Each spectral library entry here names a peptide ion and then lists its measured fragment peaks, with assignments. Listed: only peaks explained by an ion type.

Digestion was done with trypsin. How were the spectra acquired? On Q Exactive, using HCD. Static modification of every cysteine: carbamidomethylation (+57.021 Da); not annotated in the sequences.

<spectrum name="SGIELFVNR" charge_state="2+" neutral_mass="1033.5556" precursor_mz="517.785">
<Mz>102.056 120.081 175.119 258.145 387.187 388.232 474.268 535.300 648.384 759.421 777.427</Mz>
<intensity>23 100 36 11 7 12 36 33 37 7 48</intensity>
<ion>"immonium E" "immonium F" "y1" "b3" "b4" "y3" "y8++" "y4" "y5" "y6-H2O" "y6"</ion>
</spectrum>
ID confidence: confident

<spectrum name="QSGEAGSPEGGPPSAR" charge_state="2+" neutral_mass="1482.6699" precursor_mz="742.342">
<Mz>102.055 112.087 158.093 175.119 187.072 201.087 212.103 216.098 227.103 258.109 341.147 385.135 434.223 456.173 468.731 477.735 513.194 527.294 584.318 600.231 641.338 770.381 867.433 954.467 993.482 1011.486 1037.426 1082.522</Mz>
<intensity>4 2 2 16 17 2 6 4 4 16 2 23 20 18 2 4 11 14 6 11 20 6 100 10 2 26 2 5</intensity>
<ion>"immonium E" "immonium R-NH3" "y1-NH3" "y1" "internal GE" "internal EA" "internal GGP" "b2" "internal PE" "internal GEA" "internal PEGG" "b4-NH3" "y9++" "b5-NH3" "y10-H2O++" "y10++" "b6-NH3" "y5" "y6" "b7-NH3" "y7" "y8" "y9" "y10" "y11-H2O" "y11" "b12-NH3" "y12"</ion>
</spectrum>
ID confidence: confident

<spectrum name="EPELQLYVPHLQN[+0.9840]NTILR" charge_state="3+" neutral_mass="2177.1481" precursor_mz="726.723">
<Mz>101.072 102.056 110.072 136.076 175.119 197.129 199.108 209.092 214.156 215.139 225.123 227.103 235.119 242.150 243.134 249.160 277.155 338.135 348.203 353.183 371.195 405.214 451.219 468.247 555.308 579.278 594.831 595.326 603.834 616.379 653.368 692.364 731.406 734.900 791.443 846.469 846.961 855.472 859.465 912.012 972.548 976.534 1109.608 1206.662 1305.724</Mz>
<intensity>4 23 5 12 8 11 6 17 3 7 5 6 17 12 5 4 11 54 3 4 4 10 12 6 20 11 4 4 100 14 17 8 12 12 22 5 19 9 19 4 18 3 5 44 3</intensity>
<ion>"immonium Q" "a1" "immonium H" "immonium Y" "y1" "internal VP" "a2" "b2-H2O" "internal LQ-CO" "internal TI" "internal EL-H2O" "b2" "internal PH" "internal LQ" "internal EL" "internal LY-CO" "internal LY" "b3-H2O" "internal PHL" "internal ELQ-H2O" "internal ELQ" "internal QLY" "b4-H2O" "internal PELQ" "y9++" "b5-H2O" "y10-H2O++" "y10-NH3++" "y10++" "y5" "y11++" "b6-H2O" "y6" "y12++" "y13++" "y14-H2O++" "y14-NH3++" "y14++" "y7" "y15++" "y8" "y16++" "y9" "y10" "y11"</ion>
</spectrum>
ID confidence: confident